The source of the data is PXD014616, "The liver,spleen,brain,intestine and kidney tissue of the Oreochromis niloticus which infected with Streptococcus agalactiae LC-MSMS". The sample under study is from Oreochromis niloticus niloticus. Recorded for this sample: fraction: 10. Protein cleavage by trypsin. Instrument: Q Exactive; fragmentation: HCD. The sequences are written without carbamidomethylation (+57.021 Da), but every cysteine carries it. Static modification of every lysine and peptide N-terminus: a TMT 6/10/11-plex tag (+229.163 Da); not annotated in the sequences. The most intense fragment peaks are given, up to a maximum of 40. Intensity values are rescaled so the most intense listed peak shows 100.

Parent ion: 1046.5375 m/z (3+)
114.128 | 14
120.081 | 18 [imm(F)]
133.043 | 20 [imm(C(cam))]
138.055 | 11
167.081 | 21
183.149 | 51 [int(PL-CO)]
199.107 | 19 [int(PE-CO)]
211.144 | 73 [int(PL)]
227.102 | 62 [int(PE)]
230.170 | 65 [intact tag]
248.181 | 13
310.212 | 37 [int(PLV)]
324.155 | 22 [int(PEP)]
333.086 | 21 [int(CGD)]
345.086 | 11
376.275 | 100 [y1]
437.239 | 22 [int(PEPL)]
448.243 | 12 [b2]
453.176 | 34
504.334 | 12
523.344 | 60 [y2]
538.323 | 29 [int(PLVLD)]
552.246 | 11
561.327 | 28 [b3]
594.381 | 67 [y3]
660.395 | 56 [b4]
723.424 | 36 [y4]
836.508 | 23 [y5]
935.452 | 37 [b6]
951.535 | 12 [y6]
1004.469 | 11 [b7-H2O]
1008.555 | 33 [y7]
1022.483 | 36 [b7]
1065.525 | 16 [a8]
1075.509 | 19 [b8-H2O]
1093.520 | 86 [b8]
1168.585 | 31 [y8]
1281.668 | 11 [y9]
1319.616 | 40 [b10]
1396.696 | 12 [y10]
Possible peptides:
1) MSLVCDSAPEPLVLDLCGDLEAFK (99%)
Elemental formula: C132[13C]8H227N29[15N]2O43S3
Theoretical neutral mass: 3136.5900 Da
Intensity explained: 90%
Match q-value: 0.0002
Protein match: Rho GDP-dissociation inhibitor 1 (ARHGDIA, A0A669CK98)
Order taken from the database: M1-S2, C5-D6, P9-E10, P11-L14